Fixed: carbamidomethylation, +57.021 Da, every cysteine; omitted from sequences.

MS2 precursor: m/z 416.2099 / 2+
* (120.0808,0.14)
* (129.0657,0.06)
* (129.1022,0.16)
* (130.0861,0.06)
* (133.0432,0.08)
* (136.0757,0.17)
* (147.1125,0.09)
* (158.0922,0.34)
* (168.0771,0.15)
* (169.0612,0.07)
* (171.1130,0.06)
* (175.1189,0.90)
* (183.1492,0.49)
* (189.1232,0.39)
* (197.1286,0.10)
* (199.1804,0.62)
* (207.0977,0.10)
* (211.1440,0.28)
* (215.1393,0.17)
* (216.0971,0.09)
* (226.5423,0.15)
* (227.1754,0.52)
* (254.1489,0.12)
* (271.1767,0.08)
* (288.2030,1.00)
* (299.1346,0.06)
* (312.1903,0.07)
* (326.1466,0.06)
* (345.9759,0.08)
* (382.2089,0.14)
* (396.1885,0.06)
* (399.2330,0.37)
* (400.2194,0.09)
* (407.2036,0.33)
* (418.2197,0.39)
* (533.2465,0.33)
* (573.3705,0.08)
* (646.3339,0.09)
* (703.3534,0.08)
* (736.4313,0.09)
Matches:
1) QGIDGWR (secure, 99%)
Mods: none; Calculated monoisotopic mass: 830.4035 Da; Intensity explained: 32%; From protein: Glycosidase (Ferpe_0279, H9UA77); Organism: Fervidobacterium pennivorans; Measured neutral mass: 830.405 Da; Residues whose order the peaks leave open: G5-W6
Interpreted peaks: y1+ at 175.1189, y3+ at 418.2197, y4+ at 533.2465, y5+ at 646.3339, y6+ at 703.3534, b2-H2O+ at 168.0771, b2-NH3+ at 169.0612, b4-H2O+ at 396.1885, a2+ at 158.0922, a3+ at 271.1767, precursor-H2O++ at 407.2036

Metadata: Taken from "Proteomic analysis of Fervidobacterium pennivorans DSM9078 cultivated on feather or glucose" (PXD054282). The analysed material came from Fervidobacterium pennivorans DSM 9078. Recorded for this sample: strain: DSM 9078; genome: CP003260. Digestion enzyme: trypsin. Instrument = Orbitrap Exploris 480.